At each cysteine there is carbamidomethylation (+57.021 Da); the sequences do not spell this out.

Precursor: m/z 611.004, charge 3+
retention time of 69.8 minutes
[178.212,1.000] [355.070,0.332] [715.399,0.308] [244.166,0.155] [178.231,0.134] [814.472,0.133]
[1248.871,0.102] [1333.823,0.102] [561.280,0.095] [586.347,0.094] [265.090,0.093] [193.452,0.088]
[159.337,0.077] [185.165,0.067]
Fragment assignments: 244.166 y2, 561.280 int NK[GG]GF, 586.347 y5, 715.399 y6, 814.472 y7
Best candidate: ETLINK[GG]GFVEIQTPK (probable)
Modified residues: a diglycine remnant of ubiquitin on K6; Matched intensity: 28%; Backbone bonds with an ion: 4 of 14; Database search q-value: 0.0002; From protein: Aspartate--tRNA ligase, cytoplasmic (DARS1, P14868); Organism: Homo sapiens; Measured neutral mass: 1829.990 Da; Residues the ladder does not order: E1-F8, I11-T13, P14-K15

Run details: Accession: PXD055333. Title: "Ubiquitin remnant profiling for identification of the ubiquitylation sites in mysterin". Sample origin: Homo sapiens. The sample: strain: HEK293T; material: cells; genotype: mysterin ATPase mutant (K2426A/K2775A) overexpression; extract: K-ε-GG ubiquitin remnant peptide enrichment. Enzyme: trypsin. Acquisition: HCD on Orbitrap Fusion Lumos.